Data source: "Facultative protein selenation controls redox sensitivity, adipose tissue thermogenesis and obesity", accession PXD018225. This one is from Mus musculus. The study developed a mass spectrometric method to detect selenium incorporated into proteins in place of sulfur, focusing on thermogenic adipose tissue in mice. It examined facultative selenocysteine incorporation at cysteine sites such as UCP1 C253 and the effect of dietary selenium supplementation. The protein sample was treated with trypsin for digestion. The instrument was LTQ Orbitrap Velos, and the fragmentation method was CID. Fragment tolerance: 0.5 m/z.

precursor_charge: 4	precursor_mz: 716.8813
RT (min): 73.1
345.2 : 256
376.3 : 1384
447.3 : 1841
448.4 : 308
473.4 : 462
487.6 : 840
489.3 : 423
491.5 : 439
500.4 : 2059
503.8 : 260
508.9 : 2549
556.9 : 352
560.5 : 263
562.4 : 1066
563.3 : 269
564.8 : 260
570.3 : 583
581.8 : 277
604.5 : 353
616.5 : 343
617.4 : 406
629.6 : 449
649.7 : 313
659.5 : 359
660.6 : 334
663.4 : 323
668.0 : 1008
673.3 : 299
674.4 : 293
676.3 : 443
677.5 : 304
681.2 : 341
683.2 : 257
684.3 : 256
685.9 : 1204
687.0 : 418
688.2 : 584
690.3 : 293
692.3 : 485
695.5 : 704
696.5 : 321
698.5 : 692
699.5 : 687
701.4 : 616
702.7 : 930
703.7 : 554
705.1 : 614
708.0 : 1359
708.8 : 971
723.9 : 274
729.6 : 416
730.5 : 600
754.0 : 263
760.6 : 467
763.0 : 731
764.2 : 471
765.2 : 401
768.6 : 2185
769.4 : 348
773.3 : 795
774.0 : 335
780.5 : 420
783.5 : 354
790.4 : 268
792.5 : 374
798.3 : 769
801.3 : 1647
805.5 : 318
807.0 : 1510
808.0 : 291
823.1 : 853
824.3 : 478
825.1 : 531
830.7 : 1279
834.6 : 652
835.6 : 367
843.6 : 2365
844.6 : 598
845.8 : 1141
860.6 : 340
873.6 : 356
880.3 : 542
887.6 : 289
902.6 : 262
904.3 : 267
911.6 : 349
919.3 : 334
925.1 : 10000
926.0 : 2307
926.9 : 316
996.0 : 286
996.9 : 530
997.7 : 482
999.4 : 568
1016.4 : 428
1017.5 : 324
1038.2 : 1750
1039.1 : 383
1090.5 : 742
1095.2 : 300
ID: [TMT6plex]-AK[TMT6plex]EVLEEISC[Nethylmaleimide]YPENNDAK[TMT6plex] [0.99]
Mods: a TMT 6/10/11-plex tag on the N-terminus, a TMT 6/10/11-plex tag on K2, N-ethylmaleimide on C10 and a TMT 6/10/11-plex tag on K18
Intensity explained: 35%
Protein match: Peripheral plasma membrane protein CASK (Cask, O70589)
Residues: 409-426
Peak identities:
- y(1), 376.3
- y(2), 447.3
- y(2) isotope, 448.4
- b(5) 2+, 500.4
- y(7) 2+, 508.9
- y(3), 562.4
- y(3) isotope, 563.3
- y(4), 676.3
- b(8) 2+, 685.9
- y(5), 790.4
- b(10) 2+, 843.6
- b(11) 2+, 925.1
- b(13) 2+, 1038.2